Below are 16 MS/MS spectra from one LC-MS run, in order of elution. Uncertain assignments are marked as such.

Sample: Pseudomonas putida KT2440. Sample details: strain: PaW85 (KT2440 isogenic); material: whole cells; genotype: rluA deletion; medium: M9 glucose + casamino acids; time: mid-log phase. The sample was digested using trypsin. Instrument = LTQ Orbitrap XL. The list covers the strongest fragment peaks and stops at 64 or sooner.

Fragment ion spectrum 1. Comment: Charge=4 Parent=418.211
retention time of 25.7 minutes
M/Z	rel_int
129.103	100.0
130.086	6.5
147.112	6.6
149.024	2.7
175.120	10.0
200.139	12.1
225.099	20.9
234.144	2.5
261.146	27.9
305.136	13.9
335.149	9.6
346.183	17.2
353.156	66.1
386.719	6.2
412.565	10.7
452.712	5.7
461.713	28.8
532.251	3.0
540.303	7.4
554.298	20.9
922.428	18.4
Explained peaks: 147.112: y1; 234.144: y2; 922.428: y8; 461.713: y8(2+); 225.099: b2; 353.156: b3; 129.103: y1-H2O; 130.086: y1-NH3; 452.712: y8-H2O(2+); 335.149: b3-H2O; 532.251: b5-NH3; 200.139: int. AK
Proposed sequence: HSQPVAKPAHMDHSK
Certainty: fairly high
Matched intensity: 71%
Protein: Copper resistance protein B (copB-II, Q88C04)
Species: Pseudomonas putida

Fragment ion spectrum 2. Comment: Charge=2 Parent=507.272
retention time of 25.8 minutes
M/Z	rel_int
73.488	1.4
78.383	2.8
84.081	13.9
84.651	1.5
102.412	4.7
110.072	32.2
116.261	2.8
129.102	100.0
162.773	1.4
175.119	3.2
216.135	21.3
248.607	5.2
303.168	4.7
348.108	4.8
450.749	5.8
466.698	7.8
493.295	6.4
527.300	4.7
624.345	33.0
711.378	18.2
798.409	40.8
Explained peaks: 175.119: y1; 624.345: y6; 711.378: y7; 798.409: y8; 216.135: b2; 303.168: b3; 84.081: K-NH3 immonium
Proposed sequence: SKSSPPSPAR
Certainty: high
Matched intensity: 43%
Protein: Transcriptional regulator, tetR family (PP_3300, Q88HQ3)
Species: Pseudomonas putida

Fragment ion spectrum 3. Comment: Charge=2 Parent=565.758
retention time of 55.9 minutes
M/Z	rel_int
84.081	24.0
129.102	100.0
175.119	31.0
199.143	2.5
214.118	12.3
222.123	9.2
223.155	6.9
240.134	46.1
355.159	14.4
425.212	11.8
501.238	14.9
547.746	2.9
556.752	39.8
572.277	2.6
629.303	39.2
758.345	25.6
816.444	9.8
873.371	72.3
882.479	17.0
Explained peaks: 175.119: y1; 425.212: y3; 572.277: y4; 629.303: y5; 758.345: y6; 873.371: y7; 501.238: y8(2+); 240.134: b2-H2O; 355.159: b3-H2O; 556.752: prec-H2O(2+); 84.081: K-NH3 immonium
Proposed sequence: EKDEGFSYR
Certainty: high
Matched intensity: 67%
Protein: Succinate dehydrogenase iron-sulfur subunit (sdhB, Q88FA8)
Species: Pseudomonas putida

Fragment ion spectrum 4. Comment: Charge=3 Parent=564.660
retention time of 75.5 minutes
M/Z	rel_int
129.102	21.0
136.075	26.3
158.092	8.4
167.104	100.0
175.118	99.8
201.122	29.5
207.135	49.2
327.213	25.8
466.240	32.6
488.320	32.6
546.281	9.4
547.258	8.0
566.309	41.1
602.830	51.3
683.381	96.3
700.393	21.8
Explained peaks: 175.118: y1; 488.320: y4; 700.393: y6; 683.381: y13(2+); 327.213: b3; 602.830: b12(2+); 158.092: y1-NH3; 201.122: int. TV
Proposed sequence: GLRPVQGGARPDLTVR
Certainty: fairly high
Matched intensity: 56%
Protein: Lipoprotein (PP_0576, Q88QB8)
Species: Pseudomonas putida

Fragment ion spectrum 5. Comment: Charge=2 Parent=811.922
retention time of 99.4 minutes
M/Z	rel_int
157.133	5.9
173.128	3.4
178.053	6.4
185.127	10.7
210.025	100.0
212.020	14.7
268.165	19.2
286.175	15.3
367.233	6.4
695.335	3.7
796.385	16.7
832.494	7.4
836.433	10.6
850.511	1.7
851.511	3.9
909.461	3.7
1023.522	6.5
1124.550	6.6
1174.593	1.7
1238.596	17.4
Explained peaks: 695.335: y6; 796.385: y7; 909.461: y8; 1023.522: y9; 1124.550: y10; 1238.596: y11; 185.127: b2; 286.175: b3; 1174.593: y11-CH4SO; 268.165: b3-H2O; 367.233: b4-H2O; 157.133: a2
Proposed sequence: ALTVNTNITSM(ox)SVQK
Certainty: high
Matched intensity: 43%
Protein: Flagellin (fliC, Q88ES5)
Species: Pseudomonas putida

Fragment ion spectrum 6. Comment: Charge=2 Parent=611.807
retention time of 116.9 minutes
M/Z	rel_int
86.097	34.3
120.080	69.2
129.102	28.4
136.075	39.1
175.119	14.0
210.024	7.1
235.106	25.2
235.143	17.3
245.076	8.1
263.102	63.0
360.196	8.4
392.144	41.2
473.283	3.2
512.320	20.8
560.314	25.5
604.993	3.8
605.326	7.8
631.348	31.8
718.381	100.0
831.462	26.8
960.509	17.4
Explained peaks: 175.119: y1; 360.196: y3; 473.283: y4; 560.314: y5; 631.348: y6; 718.381: y7; 831.462: y8; 960.509: y9; 263.102: b2; 392.144: b3; 235.106: a2; 245.076: int. DE; 86.097: L/I immonium; 120.080: F immonium
Proposed sequence: FDELSASLGQR
Certainty: high
Matched intensity: 79%
Protein: Lipoprotein (PP_1238, Q88NH1)
Species: Pseudomonas putida

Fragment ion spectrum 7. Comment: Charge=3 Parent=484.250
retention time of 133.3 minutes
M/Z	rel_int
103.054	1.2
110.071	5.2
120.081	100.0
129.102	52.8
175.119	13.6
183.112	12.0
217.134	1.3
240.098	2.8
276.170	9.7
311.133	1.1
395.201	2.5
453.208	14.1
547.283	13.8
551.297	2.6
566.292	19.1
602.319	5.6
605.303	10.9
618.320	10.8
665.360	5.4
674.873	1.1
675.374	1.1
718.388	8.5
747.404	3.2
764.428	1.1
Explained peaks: 175.119: y1; 453.208: y3; 566.292: y4; 665.360: y5; 764.428: y6; 747.404: y6-NH3; 217.134: a2
Proposed sequence: LMQQADVVLYDR
Certainty: fairly high
Matched intensity: 19%
Protein: Siroheme synthase (cysG, Q88FT3)
Species: Pseudomonas putida

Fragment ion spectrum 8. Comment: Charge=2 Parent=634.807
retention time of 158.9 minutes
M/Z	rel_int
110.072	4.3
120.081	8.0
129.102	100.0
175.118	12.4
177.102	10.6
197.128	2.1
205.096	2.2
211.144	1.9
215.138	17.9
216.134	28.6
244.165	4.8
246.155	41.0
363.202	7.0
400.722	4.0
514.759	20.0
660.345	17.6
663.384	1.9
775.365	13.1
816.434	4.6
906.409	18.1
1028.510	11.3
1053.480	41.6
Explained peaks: 175.118: y1; 246.155: y2; 660.345: y5; 775.365: y6; 906.409: y7; 1053.480: y8; 216.134: b2; 363.202: b3; 120.081: F immonium
Proposed sequence: SKFMDWIDAR
Certainty: high
Matched intensity: 50%
Protein: Cytochrome b (petB, Q88N94)
Species: Pseudomonas putida

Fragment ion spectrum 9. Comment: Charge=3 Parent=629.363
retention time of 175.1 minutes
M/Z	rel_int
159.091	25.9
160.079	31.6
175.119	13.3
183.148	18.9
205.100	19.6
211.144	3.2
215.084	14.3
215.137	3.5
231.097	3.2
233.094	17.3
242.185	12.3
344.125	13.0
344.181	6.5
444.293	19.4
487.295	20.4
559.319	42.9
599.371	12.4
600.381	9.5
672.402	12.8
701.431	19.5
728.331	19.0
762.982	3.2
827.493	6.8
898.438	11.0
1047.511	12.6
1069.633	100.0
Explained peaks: 175.119: y1; 487.295: y4; 600.381: y5; 701.431: y6; 1069.633: y10; 599.371: y11(2+); 762.982: y14(2+); 827.493: y15(2+); 233.094: b2; 215.084: b2-H2O; 344.125: b3-H2O; 205.100: a2; 215.137: int. LT; 231.097: int. TE; 242.185: int. LK; 344.181: int. TEL
Proposed sequence: MTELTLKPGTLTLAQLR
Certainty: high
Matched intensity: 58%
Protein: Histidine ammonia-lyase (hutH, Q88CZ7)
Species: Pseudomonas putida

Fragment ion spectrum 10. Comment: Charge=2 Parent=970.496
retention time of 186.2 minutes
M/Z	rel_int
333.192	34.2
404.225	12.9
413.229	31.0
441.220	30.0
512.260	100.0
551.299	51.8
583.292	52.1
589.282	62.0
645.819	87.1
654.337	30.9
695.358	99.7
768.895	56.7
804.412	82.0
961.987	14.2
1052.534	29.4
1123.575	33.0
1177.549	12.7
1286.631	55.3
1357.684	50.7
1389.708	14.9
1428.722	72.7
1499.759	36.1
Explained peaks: 1052.534: y9; 1123.575: y10; 1286.631: y11; 1357.684: y12; 1428.722: y13; 1499.759: y14; 441.220: b4; 512.260: b5; 583.292: b6; 654.337: b7; 413.229: a4; 961.987: prec-NH3(2+)
Proposed sequence: FVGHAAAYAYLAMQDAIK
Certainty: fairly high
Matched intensity: 51%
Protein: 3-oxoacyl-[acyl-carrier-protein] synthase 1 (fabB, Q88FC3)
Species: Pseudomonas putida

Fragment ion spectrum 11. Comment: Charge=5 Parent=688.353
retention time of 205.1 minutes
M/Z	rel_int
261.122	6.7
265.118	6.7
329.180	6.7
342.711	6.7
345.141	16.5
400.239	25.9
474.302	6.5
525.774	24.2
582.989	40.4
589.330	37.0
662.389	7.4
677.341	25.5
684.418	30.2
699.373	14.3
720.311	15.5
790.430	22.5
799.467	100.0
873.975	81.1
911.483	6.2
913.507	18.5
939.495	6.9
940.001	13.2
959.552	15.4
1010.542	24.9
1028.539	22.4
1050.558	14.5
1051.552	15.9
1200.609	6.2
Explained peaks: 684.418: y6; 342.711: y6(2+); 873.975: y16(2+); 582.989: y16(3+); 939.495: y17(2+); 720.311: b6; 662.389: y12-NH3(2+); 1051.552: y19-NH3(2+); 265.118: a2; 940.001: y17(2+) isotope
Proposed sequence: YEADQIGADATLAQLMPDGHLTLTIDPVKGQR
Certainty: low
Likely co-fragmented peptide: SQEVAALYTADNPLDVLSR/3 at m/z 688.02, with 345.141: b3; 474.302: y4; 589.330: y5; 799.467: y7; 913.507: y8; 1028.539: y9

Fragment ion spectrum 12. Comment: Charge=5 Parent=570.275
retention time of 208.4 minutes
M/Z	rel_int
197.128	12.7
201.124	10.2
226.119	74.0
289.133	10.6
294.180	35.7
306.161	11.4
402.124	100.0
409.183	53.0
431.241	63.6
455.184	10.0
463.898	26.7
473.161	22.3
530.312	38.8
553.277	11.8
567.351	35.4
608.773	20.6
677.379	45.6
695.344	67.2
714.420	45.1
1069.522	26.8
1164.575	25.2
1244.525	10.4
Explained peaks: 294.180: y2; 431.241: y3; 530.312: y4; 677.379: y5; 1164.575: y10; 695.344: y12(2+); 463.898: y12(3+); 1244.525: b10; 1069.522: y19-H2O(2+); 306.161: a2; 226.119: int. PQ
Proposed sequence: WFNDEKGYGFITPQSGDDLFVHFK
Certainty: fairly high
Matched intensity: 56%
Protein: Cold shock protein CapB (capB, Q88NV5)
Species: Pseudomonas putida

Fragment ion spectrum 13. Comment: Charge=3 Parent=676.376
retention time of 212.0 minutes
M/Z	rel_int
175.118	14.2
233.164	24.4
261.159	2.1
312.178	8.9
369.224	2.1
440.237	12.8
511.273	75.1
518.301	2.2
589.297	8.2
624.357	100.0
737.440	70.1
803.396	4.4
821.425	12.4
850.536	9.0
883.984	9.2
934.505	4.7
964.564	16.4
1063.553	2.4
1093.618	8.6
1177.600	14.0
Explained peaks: 175.118: y1; 312.178: y2; 440.237: y3; 511.273: y4; 624.357: y5; 737.440: y6; 369.224: y6(2+); 850.536: y7; 964.564: y8; 1093.618: y9; 883.984: y15(2+); 261.159: b2; 518.301: b4; 821.425: b7; 934.505: b8; 1063.553: b9; 1177.600: b10; 589.297: b10(2+); 233.164: a2
Proposed sequence: LFKEMTALENLLIAQHR
Certainty: high
Matched intensity: 99%
Protein: Branched chain amino acid transporter-ATP binding subunit (livG, Q88NR7)
Species: Pseudomonas putida

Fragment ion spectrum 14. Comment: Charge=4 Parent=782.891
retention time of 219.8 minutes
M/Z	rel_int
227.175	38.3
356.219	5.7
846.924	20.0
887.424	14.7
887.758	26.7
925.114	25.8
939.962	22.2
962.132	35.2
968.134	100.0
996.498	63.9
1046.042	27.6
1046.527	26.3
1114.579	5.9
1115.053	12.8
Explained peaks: 846.924: y14(2+); 939.962: y16(2+); 996.498: y17(2+); 1046.042: y18(2+); 1114.579: y19(2+); 887.424: y23(3+); 925.114: y24(3+); 968.134: y25(3+); 227.175: b2; 356.219: b3; 887.758: y23(3+) isotope
Proposed sequence: LIELMDDAHVIADTFRPC(cam)ALTENSLQR
Certainty: fairly high
Matched intensity: 83%
Protein: Uncharacterized protein (PP_1938, Q88LJ3)
Species: Pseudomonas putida

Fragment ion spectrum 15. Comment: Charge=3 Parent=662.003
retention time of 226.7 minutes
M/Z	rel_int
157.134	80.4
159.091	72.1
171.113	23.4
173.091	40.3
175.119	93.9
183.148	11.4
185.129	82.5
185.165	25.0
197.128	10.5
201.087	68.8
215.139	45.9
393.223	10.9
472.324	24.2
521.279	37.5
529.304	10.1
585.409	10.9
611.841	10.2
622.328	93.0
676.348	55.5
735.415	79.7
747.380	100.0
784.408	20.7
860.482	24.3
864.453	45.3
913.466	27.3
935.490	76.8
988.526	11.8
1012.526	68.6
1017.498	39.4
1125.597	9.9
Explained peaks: 175.119: y1; 393.223: y3; 521.279: y4; 622.328: y5; 735.415: y6; 864.453: y7; 935.490: y8; 185.129: b2; 157.134: a2; 171.113: int. VA; 173.091: int. AE-CO; 197.128: int. LT-H2O; 201.087: int. AE; 215.139: int. LT
Proposed sequence: ALVSYEGETVAELTQAFR
Certainty: fairly high
Matched intensity: 60%
Protein: Type II toxin-antitoxin system HicB family antitoxin (PP_3899, Q88G27)
Species: Pseudomonas putida

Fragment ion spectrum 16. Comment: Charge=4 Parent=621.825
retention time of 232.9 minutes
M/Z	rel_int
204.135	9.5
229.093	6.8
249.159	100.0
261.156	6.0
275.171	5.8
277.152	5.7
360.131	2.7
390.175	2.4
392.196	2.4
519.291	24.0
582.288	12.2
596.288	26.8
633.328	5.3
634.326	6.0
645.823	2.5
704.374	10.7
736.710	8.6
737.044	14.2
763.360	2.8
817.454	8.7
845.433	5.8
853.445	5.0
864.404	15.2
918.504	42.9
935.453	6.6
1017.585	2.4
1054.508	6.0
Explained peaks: 204.135: y2; 275.171: y3; 519.291: y5; 633.328: y6; 704.374: y7; 817.454: y8; 918.504: y9; 1017.585: y10; 853.445: y15(2+); 736.710: y21(3+); 277.152: b2; 249.159: a2; 737.044: y21(3+) isotope
Proposed sequence: YIGGFGAIHWLDHVTLANPFAGK
Certainty: fairly high
Matched intensity: 70%
Protein: Heme iron utilization protein (PP_1358, Q88N58)
Species: Pseudomonas putida
Likely co-fragmented peptide: NNMVEAAAEATEELMNK/3 at m/z 622.29, with 229.093: b2; 261.156: y2; 360.131: b3; 392.196: y3; 634.326: y5; 763.360: y6; 935.453: y8